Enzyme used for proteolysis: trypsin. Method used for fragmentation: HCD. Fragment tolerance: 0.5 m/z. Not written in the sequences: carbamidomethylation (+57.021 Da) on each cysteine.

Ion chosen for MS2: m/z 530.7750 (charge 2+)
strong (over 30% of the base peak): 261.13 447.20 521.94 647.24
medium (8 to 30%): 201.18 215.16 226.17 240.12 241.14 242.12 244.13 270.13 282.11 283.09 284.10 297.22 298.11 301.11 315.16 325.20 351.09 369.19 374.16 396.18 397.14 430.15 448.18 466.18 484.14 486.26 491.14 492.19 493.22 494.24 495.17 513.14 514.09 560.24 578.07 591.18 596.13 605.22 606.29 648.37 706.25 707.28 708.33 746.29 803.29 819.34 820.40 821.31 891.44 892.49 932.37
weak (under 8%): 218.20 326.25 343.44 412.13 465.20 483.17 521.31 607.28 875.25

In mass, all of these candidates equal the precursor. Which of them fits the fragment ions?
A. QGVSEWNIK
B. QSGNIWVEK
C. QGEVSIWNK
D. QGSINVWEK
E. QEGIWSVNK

C (QGEVSIWNK). Matches among the b and y ions: 4 for A, 1 for B, 9 for C, 2 for D and 7 for E.

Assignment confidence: near certain
Marked peaks:
261.13,y2
447.20,y3
560.24,y4
647.24,y5
746.29,y6
875.25,y7
932.37,y8
430.15,y3-17
298.11,b3-17
396.18,b4-18
397.14,b4-17
483.17,b5-18
484.14,b5-17
596.13,b6-18
315.16,b3 or y5-18(2+)
521.94,precursor-18(2+)
448.18,y3 iso1
648.37,y5 iso1